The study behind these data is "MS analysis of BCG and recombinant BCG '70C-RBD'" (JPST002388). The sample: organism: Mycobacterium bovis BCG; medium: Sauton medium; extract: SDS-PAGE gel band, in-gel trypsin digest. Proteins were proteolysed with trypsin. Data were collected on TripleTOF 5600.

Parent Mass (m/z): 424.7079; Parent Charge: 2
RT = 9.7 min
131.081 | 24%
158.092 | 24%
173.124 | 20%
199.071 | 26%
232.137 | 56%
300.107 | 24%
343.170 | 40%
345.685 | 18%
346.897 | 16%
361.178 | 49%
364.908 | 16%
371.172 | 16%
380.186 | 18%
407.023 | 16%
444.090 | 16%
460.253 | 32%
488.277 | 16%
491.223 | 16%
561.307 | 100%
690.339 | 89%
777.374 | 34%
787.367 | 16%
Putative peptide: ASETVEGR
Confidence: 0.99
Molecular formula: C33H57N11O15
Cleavages seen: 6 of 7
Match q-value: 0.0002
Annotation:
* 232.14 = y2 +GR
* 361.18 = y3 +E
* 460.25 = y4 +V
* 561.31 = y5 +T
* 690.34 = y6 +E
* 345.69 = y6(2+)
* 777.37 = y7 +S
* 158.09 = y1-NH3
* 343.17 = y3-H2O
* 380.19 = y7-H2O(2+)
* 131.08 = a2